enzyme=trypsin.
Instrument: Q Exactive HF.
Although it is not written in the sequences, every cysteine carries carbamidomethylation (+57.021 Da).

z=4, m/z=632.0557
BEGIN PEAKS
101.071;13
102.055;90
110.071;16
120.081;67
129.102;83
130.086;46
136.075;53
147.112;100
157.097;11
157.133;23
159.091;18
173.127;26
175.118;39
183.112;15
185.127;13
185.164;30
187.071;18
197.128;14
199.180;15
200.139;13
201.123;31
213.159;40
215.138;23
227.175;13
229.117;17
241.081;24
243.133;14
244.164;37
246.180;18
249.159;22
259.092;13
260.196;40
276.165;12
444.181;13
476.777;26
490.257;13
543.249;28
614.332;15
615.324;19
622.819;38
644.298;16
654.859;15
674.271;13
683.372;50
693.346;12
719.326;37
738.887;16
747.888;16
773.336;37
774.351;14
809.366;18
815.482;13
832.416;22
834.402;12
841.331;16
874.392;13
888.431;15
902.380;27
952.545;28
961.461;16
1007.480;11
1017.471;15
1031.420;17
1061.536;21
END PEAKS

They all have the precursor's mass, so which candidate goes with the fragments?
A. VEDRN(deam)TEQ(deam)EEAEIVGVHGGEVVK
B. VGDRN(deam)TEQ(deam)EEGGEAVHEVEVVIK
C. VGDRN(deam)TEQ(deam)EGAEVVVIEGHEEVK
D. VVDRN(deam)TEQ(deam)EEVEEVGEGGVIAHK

VGDRN(deam)TEQ(deam)EEGGEAVHEVEVVIK, candidate B. Ion types: b and y; matched: 5 for A, 14 for B, 9 for C and 1 for D.

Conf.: 95%
Peaks accounted for: E immonium (102.055); H immonium (110.071); a2 (129.102); y1-NH3 (130.086); y1 (147.112); b2 (157.097); y2 (260.196); GDRN(deam) internal (444.181); y8++ (476.777); b5 (543.249); b6 (644.298); y12++ (654.859); y13++ (683.372); y14-H2O++ (738.887); y14++ (747.888); b7 (773.336); y7 (815.482); a8 (874.392); b8 (902.380); y8 (952.545); b9 (1031.420)